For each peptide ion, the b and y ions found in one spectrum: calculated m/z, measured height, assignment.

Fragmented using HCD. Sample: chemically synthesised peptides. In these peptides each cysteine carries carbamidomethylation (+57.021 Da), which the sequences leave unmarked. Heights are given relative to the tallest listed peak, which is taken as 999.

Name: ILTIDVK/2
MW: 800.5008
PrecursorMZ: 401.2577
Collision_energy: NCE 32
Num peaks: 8
147.113 370 y1
227.175 230 b2
246.181 949 y2
328.223 30 b3
361.208 450 y3
474.292 160 y4
575.340 999 y5
688.424 480 y6

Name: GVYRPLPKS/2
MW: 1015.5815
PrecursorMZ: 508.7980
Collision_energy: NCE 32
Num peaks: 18
157.097 50 b2
234.145 50 y2
238.634 10 b4 2+
287.161 40 b5 2+
320.160 10 b3
331.198 140 y3
343.703 60 b6 2+
392.229 60 b7 2+
456.277 10 b8 2+
476.262 140 b4
480.287 20 y8 2+
541.334 20 y5
573.314 50 b5
686.398 999 b6
697.436 20 y6
783.451 10 b7
860.499 110 y7
911.546 20 b8

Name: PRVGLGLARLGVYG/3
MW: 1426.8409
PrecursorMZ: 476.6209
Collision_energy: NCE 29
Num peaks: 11
239.103 170 y2
254.161 10 b2
410.251 10 b4
460.793 30 b9 2+
523.335 10 b5
545.846 200 b11 2+
580.357 60 b6
595.380 999 b12 2+
664.378 10 y6
676.912 150 b13 2+
735.415 50 y7

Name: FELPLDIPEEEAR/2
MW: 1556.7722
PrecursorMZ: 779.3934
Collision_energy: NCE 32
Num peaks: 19
175.119 40 y1
246.156 90 y2
277.118 789 b2
365.672 20 y6 2+
375.199 40 y3
390.202 60 b3
487.255 20 b4
504.241 60 y4
584.796 210 y10 2+
633.284 20 y5
641.338 70 y11 2+
715.366 30 b6
730.337 999 y6
828.450 10 b7
843.421 360 y7
958.448 350 y8
1071.532 160 y9
1168.584 709 y10
1281.668 50 y11

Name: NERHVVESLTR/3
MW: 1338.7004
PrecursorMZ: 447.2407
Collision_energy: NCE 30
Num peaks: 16
175.119 260 y1
269.130 280 b4 2+
276.167 120 y2
318.664 360 b5 2+
368.198 180 b6 2+
389.251 150 y3
400.194 160 b3
432.720 140 b7 2+
476.283 559 y4
537.253 999 b4
548.815 110 y9 2+
605.325 929 y5
613.336 20 y10 2+
636.321 290 b5
704.394 629 y6
803.462 30 y7

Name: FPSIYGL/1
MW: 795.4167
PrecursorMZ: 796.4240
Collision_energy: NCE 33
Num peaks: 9
132.102 32 y1
189.123 42 y2
245.128 436 b2
332.160 999 b3
352.187 213 y3
445.245 393 b4
608.308 149 b5
649.356 202 y6
665.329 53 b6

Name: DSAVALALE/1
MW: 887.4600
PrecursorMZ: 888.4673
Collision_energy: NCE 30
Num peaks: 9
261.145 220 y2
274.103 430 b3
332.182 50 y3
373.172 549 b4
444.209 999 b5
445.266 70 y4
516.303 50 y5
557.293 689 b6
628.330 539 b7

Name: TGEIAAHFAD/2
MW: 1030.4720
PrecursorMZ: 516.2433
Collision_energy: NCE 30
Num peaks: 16
134.045 110 y1
159.076 769 b2
205.082 70 y2
288.119 999 b3
316.145 70 y6 2+
340.672 40 b7 2+
372.687 40 y7 2+
401.203 80 b4
414.206 40 b8 2+
489.209 350 y4
560.246 220 y5
631.283 749 y6
680.336 60 b7
744.367 539 y7
873.410 190 y8
930.432 210 y9

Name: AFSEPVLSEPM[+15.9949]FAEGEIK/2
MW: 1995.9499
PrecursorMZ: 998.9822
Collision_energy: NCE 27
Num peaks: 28
147.113 40 y1
219.113 220 b2
260.197 60 y2
306.145 150 b3
435.187 120 b4
446.261 110 y4
519.252 20 y9 2+
532.240 20 b5
575.304 90 y5
631.309 110 b6
646.341 70 y6
683.832 60 y12 2+
744.393 180 b7
781.892 999 y14 2+
793.409 60 y7
831.425 70 b8
846.413 50 y15 2+
889.930 20 y16 2+
940.444 20 y8
960.467 70 b9
963.464 10 y17 2+
1037.497 869 y9
1166.540 240 y10
1253.572 749 y11
1366.656 480 y12
1465.724 100 y13
1562.777 639 y14
1778.852 20 y16

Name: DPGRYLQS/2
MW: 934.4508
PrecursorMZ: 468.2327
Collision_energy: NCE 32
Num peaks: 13
106.050 839 y1
213.087 230 b2
234.108 290 y2
295.140 130 b5 2+
351.682 410 b6 2+
410.719 300 y7 2+
415.711 370 b7 2+
426.210 280 b4
589.273 529 b5
702.357 999 b6
723.378 939 y6
820.431 110 y7
830.416 170 b7

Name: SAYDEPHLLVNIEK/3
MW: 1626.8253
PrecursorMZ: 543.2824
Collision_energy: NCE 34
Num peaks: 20
147.113 350 y1
159.076 599 b2
252.145 20 y4 2+
276.155 250 y2
322.140 30 b3
389.239 100 y3
483.293 430 y8 2+
503.282 260 y4
531.819 999 y9 2+
596.340 50 y10 2+
602.351 260 y5
653.854 450 y11 2+
715.435 460 y6
735.385 639 y12 2+
770.904 110 y13 2+
828.519 529 y7
965.578 190 y8
1062.631 310 y9
1191.673 30 y10
1306.700 40 y11